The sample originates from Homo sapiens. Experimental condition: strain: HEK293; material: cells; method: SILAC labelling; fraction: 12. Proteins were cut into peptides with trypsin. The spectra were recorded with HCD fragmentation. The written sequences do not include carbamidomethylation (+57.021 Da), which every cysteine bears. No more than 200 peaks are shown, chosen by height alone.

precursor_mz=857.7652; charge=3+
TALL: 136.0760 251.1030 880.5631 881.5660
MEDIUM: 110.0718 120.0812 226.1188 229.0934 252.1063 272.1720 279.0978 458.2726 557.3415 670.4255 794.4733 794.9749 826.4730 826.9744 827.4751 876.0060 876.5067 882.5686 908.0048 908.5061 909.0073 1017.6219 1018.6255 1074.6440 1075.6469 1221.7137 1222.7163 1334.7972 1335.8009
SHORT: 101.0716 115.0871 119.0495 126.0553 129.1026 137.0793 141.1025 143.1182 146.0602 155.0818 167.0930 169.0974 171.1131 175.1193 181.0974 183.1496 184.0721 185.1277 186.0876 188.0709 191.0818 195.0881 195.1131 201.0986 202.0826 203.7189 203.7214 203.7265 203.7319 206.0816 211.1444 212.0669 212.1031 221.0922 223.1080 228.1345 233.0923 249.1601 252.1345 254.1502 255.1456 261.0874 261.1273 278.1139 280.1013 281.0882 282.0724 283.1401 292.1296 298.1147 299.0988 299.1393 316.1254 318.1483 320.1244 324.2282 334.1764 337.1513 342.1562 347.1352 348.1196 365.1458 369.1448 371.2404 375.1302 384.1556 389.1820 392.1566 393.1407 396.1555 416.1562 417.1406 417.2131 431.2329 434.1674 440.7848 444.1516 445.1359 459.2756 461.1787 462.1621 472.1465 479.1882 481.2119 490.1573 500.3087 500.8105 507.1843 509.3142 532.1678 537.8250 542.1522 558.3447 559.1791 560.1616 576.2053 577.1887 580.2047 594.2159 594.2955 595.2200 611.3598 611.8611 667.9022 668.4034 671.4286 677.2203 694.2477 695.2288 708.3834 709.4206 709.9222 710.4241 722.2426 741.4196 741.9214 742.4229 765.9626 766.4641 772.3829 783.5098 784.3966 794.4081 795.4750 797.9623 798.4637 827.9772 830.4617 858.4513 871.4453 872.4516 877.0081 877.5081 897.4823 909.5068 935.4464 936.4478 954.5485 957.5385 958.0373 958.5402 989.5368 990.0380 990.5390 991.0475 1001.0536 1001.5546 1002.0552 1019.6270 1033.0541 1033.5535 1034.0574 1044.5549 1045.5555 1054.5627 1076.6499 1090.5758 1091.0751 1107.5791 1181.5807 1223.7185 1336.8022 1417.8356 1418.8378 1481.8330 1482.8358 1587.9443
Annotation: 175.1193 -> y1, 272.1720 -> y2, 371.2404 -> y3, 458.2726 -> y4, 557.3415 -> y5, 670.4255 -> y6, 783.5098 -> y7, 880.5631 -> y8, 440.7848 -> y8++, 1017.6219 -> y9, 509.3142 -> y9++, 1074.6440 -> y10, 537.8250 -> y10++, 1221.7137 -> y11, 611.3598 -> y11++, 1334.7972 -> y12, 667.9022 -> y12++, 1481.8330 -> y13, 741.4196 -> y13++, 797.9623 -> y14++, 826.4730 -> y15++, 908.0048 -> y16++, 989.5368 -> y17++, 1033.0541 -> y18++, 279.0978 -> b2, 393.1407 -> b3, 507.1843 -> b4, 594.2159 -> b5, 255.1456 -> y2-NH3, 500.3087 -> y9-H2O++, 1417.8356 -> y13-CH4SO, 709.4206 -> y13-CH4SO++, 765.9626 -> y14-CH4SO++, 1587.9443 -> y15-CH4SO, 794.4733 -> y15-CH4SO++, 876.0060 -> y16-CH4SO++, 957.5385 -> y17-CH4SO++, 1001.0536 -> y18-CH4SO++, 261.0874 -> b2-H2O, 375.1302 -> b3-H2O, 490.1573 -> b4-NH3, 576.2053 -> b5-H2O, 577.1887 -> b5-NH3, 251.1030 -> a2, 365.1458 -> a3, 479.1882 -> a4, 143.1182 -> int(GL-CO), 167.0930 -> int(GH-CO), 171.1131 -> int(GL), 183.1496 -> int(PL-CO), 184.0721 -> int(NS-H2O), 195.0881 -> int(GH), 201.0986 -> int(NN-CO), 202.0826 -> int(NS), 211.1444 -> int(PL), 221.0922 -> int(YG), 229.0934 -> int(NN), 261.1273 -> int(LM(ox)), 278.1139 -> int(YN), 298.1147 -> int(NNS-H2O), 316.1254 -> int(NNS), 318.1483 -> int(GLM(ox)), 324.2282 -> int(PLL), 334.1764 -> int(YGL), 342.1562 -> int(FGH), 384.1556 -> int(YYG), 392.1566 -> int(YNN), 431.2329 -> int(GLM(ox)L), 481.2119 -> int(YGLM(ox)), 110.0718 -> imm(H), 120.0812 -> imm(F), 136.0760 -> imm(Y), 137.0793 -> imm(Y) M+1, 252.1063 -> a2 M+1, 280.1013 -> b2 M+1, 459.2756 -> y4 M+1, 500.8105 -> y9-H2O++ M+1, 558.3447 -> y5 M+1, 595.2200 -> b5 M+1, 611.8611 -> y11++ M+1, 668.4034 -> y12++ M+1, 671.4286 -> y6 M+1, 709.9222 -> y13-CH4SO++ M+1, 710.4241 -> y13-CH4SO++ M+2, 741.9214 -> y13++ M+1, 742.4229 -> y13++ M+2, 766.4641 -> y14-CH4SO++ M+1, 794.9749 -> y15-CH4SO++ M+1, 795.4750 -> y15-CH4SO++ M+2, 798.4637 -> y14++ M+1, 826.9744 -> y15++ M+1, 827.4751 -> y15++ M+2, 827.9772 -> y15++ M+3, 876.5067 -> y16-CH4SO++ M+1, 877.0081 -> y16-CH4SO++ M+2, 877.5081 -> y16-CH4SO++ M+3, 881.5660 -> y8 M+1, 882.5686 -> y8 M+2, 908.5061 -> y16++ M+1, 909.0073 -> y16++ M+2, 909.5068 -> y16++ M+3, 958.0373 -> y17-CH4SO++ M+1, 958.5402 -> y17-CH4SO++ M+2, 990.0380 -> y17++ M+1, 990.5390 -> y17++ M+2, 991.0475 -> y17++ M+3, 1001.5546 -> y18-CH4SO++ M+1, 1002.0552 -> y18-CH4SO++ M+2, 1018.6255 -> y9 M+1, 1019.6270 -> y9 M+2, 1033.5535 -> y18++ M+1, 1034.0574 -> y18++ M+2, 1075.6469 -> y10 M+1, 1076.6499 -> y10 M+2, 1222.7163 -> y11 M+1, 1223.7185 -> y11 M+2, 1335.8009 -> y12 M+1, 1336.8022 -> y12 M+2, 1418.8378 -> y13-CH4SO M+1, 1482.8358 -> y13 M+1
Putative peptide: DYNNSYYGLM(ox)LFGHPLLVSVPR
Estimated confidence: high
Next best: nothing close
Calculated monoisotopic mass: 2570.2628 Da
Precursor mass error: +4.3 ppm
Explained intensity: 81%
Cleavages seen: 20 of 21
From protein: Ubiquitin carboxyl-terminal hydrolase 11 (USP11, P51784)
Location: 602-623
Measured neutral mass: 2570.274 Da